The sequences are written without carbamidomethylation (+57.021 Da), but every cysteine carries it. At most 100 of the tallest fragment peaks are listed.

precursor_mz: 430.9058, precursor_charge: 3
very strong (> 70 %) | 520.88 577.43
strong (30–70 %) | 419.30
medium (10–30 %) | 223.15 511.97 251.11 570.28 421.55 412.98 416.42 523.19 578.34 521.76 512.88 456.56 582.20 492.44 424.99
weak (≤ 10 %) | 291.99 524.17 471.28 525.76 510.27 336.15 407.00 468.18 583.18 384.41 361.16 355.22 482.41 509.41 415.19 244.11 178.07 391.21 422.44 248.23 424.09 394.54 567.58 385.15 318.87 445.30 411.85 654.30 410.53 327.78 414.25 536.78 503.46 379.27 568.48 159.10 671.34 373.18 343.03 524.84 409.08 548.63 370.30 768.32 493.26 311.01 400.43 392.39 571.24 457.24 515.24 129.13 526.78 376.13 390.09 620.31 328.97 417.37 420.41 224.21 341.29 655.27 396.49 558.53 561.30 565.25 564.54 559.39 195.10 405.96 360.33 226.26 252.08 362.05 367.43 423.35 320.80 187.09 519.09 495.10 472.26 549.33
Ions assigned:
223.15 → a2 or y3(2+)
251.11 → b2
379.27 → b3
424.99 → prec-H2O(3+)
445.30 → y3
456.56 → y7(2+)
492.44 → b4
493.26 → b4 isotope
511.97 → y8-H2O(2+)
520.88 → y8(2+)
577.43 → y9(2+)
620.31 → b5
671.34 → y5
Peptide matches:
- HLQLQPENRR: 0.99
Modified residues: none
Elemental formula: C54H91N21O16
Calculated mass: 1289.6953 Da
Precursor error: +0.2 ppm
Share of listed intensity explained: 40%
Organism: Chlamydomonas reinhardtii
Precursor neutral mass: 1289.696 Da
Order not fixed by the main ion series: P6-E7, N8-R10

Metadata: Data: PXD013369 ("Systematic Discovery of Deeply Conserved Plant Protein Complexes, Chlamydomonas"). Origin (species): Chlamydomonas reinhardtii. Experimental condition: run type: fraction series; strain: UTEX 2337 (cell wall-less); material: whole cells; extract: nuclear extract (CelLytic PN kit); method: size exclusion fractionation (BioSep-SEC-s4000), Orbitrap Fusion; fraction: 14. Proteins were subjected to digestion with trypsin. The fragment scans are low resolution (about ±0.5 m/z).